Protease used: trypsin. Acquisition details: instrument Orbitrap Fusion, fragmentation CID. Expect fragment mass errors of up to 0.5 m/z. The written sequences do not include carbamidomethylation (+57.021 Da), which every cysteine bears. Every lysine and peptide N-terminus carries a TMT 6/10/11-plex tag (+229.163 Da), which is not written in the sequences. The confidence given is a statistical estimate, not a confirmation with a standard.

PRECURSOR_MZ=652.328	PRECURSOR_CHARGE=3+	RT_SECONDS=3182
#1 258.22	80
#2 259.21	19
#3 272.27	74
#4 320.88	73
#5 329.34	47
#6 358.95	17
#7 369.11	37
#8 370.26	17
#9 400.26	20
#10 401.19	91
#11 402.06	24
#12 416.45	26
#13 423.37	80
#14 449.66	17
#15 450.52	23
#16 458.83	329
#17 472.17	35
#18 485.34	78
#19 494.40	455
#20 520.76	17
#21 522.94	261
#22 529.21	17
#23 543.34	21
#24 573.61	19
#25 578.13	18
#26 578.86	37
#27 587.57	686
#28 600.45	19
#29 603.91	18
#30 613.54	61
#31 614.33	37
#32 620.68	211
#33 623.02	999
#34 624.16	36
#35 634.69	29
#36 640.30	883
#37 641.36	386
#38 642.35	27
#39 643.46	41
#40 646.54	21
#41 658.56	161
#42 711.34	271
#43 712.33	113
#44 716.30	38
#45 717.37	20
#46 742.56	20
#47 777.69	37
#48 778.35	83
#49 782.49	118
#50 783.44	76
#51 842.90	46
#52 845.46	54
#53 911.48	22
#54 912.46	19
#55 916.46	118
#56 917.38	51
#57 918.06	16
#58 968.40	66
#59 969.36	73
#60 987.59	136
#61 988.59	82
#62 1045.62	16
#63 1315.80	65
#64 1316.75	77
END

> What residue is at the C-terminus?
The residue is arginine (R).

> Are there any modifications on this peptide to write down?
No, none to report.

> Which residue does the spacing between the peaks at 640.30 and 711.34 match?
The step is 71.04; alanine (A) has residue mass 71.04 and matches it.

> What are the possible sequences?
TEQQEAAGEAAPAAEPR (99%)

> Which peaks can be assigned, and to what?
320.88 = y6^2 | 401.19 = y3 | 402.06 = y3 13C | 458.83 = b6^2 | 472.17 = y4 | 494.40 = b7^2 | 522.94 = b8^2 | 543.34 = y5 | 587.57 = b9^2 | 620.68 = y13^2 | 623.02 = b10^2 | 640.30 = y6 | 641.36 = y6 13C | 658.56 = b11^2 | 711.34 = y7 | 712.33 = y7 13C | 716.30 = b4 | 717.37 = b4 13C | 778.35 = b14^2 | 782.49 = y8 | 783.44 = y8 13C | 845.46 = b5 | 911.48 = y9 | 916.46 = b6 | 917.38 = b6 13C | 968.40 = y10 | 987.59 = b7 | 988.59 = b7 13C

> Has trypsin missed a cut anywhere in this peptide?
It has none.

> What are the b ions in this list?
b4, b5, b6, b7, b8, b9, b10, b11 and b14.